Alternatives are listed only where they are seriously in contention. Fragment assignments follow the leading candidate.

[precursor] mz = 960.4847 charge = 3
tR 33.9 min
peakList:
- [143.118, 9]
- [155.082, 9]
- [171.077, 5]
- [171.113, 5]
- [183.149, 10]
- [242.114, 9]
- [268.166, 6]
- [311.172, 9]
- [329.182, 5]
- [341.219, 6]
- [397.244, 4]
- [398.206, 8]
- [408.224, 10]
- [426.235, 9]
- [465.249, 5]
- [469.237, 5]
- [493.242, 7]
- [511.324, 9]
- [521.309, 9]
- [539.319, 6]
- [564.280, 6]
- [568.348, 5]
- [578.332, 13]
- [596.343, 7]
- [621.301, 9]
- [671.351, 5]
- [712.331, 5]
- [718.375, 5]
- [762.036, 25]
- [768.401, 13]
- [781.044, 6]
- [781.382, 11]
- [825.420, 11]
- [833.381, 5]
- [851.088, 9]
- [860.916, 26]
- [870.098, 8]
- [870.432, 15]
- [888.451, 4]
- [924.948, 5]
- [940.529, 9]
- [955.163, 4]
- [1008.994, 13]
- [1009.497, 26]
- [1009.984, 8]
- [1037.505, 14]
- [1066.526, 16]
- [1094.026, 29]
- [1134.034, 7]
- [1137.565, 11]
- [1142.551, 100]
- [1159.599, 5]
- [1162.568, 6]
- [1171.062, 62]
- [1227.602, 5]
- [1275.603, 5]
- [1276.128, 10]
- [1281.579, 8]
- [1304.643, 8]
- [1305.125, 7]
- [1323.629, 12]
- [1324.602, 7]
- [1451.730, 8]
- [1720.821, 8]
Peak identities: y26 2+ at 1142.551, y27 2+ at 1171.062, y25 2+ at 1094.026, y11 at 1009.497, y19 2+ at 860.916, y12 at 1066.526, y30 3+ isotope at 870.432, y24 2+ at 1037.505, y23 2+ at 1008.994, y8 at 768.401, b7-H2O at 578.332, y15 at 1323.629, y9 at 825.420, y13 at 1137.565, b5-H2O at 408.224, y29 2+ at 1276.128, b5 at 426.235, int. GP at 155.082, b4-H2O at 311.172, b6-H2O at 521.309, a2 at 143.118, int. GPS at 242.114, a6 at 511.324, y30 2+ at 1304.643, y16 at 1451.730, y30 3+ at 870.098, y19 at 1720.821, int. PGDK at 398.206, y26-NH3 2+ at 1134.034, b7 at 596.343, int. PP(ox)GPAG at 493.242, b6 at 539.319, int. GPI at 268.166, a7 at 568.348, y21 2+ at 924.948, b2 at 171.113, y28 2+ at 1227.602, b14 at 1159.599, int. P(ox)G at 171.077, y7 at 671.351, b4 at 329.182
Best match: GLTGPIGPP(ox)GPAGAPGDKGEAGPSGPP(ox)GPTGAR [70%]
Precursor neutral mass: 2878.432 Da

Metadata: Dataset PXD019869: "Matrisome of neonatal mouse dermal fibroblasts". The sample material stems from Mus musculus. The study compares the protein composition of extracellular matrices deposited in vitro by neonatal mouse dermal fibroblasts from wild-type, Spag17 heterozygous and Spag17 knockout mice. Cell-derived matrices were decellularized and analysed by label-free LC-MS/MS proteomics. The proteins were cleaved with trypsin. Measured on LTQ Orbitrap Velos.